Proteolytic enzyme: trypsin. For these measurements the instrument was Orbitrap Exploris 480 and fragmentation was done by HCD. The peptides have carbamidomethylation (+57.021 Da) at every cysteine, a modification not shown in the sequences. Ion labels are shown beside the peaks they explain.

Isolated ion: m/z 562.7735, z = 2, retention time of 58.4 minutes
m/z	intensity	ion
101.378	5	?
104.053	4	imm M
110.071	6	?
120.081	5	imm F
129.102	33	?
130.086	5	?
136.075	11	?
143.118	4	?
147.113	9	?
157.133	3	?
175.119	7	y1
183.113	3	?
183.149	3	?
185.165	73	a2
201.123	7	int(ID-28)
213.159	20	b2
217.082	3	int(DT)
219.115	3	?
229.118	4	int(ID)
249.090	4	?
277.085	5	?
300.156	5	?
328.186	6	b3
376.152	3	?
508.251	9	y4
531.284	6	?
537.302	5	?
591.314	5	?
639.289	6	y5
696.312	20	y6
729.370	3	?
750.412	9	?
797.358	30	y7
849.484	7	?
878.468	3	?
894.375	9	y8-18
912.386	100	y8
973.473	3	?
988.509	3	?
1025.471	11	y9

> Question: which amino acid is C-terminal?
Residue: arginine (R).

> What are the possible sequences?
VIDTGMGFER [very strong]